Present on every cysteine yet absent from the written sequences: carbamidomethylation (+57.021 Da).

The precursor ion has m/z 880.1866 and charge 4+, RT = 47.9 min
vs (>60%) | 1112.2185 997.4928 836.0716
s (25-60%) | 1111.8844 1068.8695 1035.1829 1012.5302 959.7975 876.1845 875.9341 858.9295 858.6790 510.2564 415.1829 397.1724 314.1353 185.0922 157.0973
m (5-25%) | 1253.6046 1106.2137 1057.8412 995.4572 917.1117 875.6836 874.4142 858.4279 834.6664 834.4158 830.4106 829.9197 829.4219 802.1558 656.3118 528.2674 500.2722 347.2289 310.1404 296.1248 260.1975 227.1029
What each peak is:
| m/z | ion |
|---|---|
| 260.20 | y2+ +IK |
| 347.23 | y3+ +S |
| 656.31 | y12++ |
| 1253.60 | y21++ |
| 836.07 | y21+++ |
| 874.41 | y22+++ +D |
| 917.11 | y23+++ +K |
| 959.80 | y24+++ +Q |
| 997.49 | y25+++ +L |
| 1035.18 | y26+++ +I |
| 1068.87 | y27+++ +T |
| 1111.88 | y28+++ +E |
| 858.43 | y29++++ +P |
| 185.09 | b2+ +SP |
| 314.14 | b3+ +E |
| 415.18 | b4+ +T |
| 528.27 | b5+ +I |
| 1012.53 | b9+ |
| 1057.84 | b27+++ |
| 296.12 | b3-H2O+ |
| 397.17 | b4-H2O+ |
| 510.26 | b5-H2O+ |
| 157.10 | a2+ |
| 500.27 | a5+ |
| 875.68 | prec-H2O++++ |
| 875.93 | prec-NH3++++ |
| 227.10 | PE internal |
| 858.68 | y29++++ isotope |
| 858.93 | y29++++ 2nd isotope |
| 876.18 | prec-NH3++++ isotope |
| 1112.22 | y28+++ isotope |
Shortlist:
1) SPETILQKDTRLFFLQCESCGSRCSVASIK: 90%
Modifications: only the fixed ones
Calculated mass: 3516.7163 Da
Bonds covered: 12 of 29
Organism: Drosophila melanogaster
Precursor neutral mass: 3516.717 Da
Residues the ladder does not order: T10-E18, S19-A27, I29-K30

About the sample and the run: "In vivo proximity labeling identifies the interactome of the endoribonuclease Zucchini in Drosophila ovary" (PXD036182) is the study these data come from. The sample under study is from Drosophila melanogaster. The sample: material: ovary; genotype: transgenic Zucchini-TurboID; treatment: bait: Zucchini-TurboID; extract: streptavidin-enriched biotinylated peptides. Protein digestion was performed with trypsin. Instrument: Orbitrap Eclipse (fragmentation by HCD).